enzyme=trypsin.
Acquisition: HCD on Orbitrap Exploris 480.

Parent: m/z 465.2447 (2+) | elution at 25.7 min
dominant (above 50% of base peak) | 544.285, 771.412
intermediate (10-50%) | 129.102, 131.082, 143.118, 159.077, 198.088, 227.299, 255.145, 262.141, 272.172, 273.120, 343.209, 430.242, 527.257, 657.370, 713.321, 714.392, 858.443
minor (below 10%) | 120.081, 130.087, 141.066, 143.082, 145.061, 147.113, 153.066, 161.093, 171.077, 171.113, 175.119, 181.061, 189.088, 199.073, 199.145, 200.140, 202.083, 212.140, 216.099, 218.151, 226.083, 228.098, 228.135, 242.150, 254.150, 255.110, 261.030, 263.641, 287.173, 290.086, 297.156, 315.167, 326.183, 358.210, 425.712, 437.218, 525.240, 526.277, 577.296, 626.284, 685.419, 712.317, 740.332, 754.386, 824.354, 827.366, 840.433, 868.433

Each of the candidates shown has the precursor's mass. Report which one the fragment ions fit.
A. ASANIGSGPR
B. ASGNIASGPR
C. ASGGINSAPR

C
Tally of matched b and y ions: 5 for A, 7 for B and 12 for C.

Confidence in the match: secure
Ion assignments:
* 544.285 = y5
* 771.412 = y8
* 430.242 = y4
* 131.082 = a2
* 714.392 = y7
* 272.172 = y2
* 273.120 = b4
* 159.077 = b2
* 858.443 = y9
* 343.209 = y3
* 527.257 = y5-NH3
* 255.145 = y2-NH3
* 657.370 = y6
* 198.088 = b3-H2O
* 143.118 = int. GI-CO
* 202.083 = int. NS
* 216.099 = b3
* 141.066 = b2-H2O
* 175.119 = y1
* 754.386 = y8-NH3
* 145.061 = int. SG
* 315.167 = int. INS
* 171.113 = int. GI
* 228.135 = int. IN
* 297.156 = int. INS-H2O
* 255.110 = b4-H2O
* 326.183 = y3-NH3
* 526.277 = y5-H2O
* 263.641 = y5-H2O^2
* 200.140 = int. IN-CO
* 840.433 = y9-H2O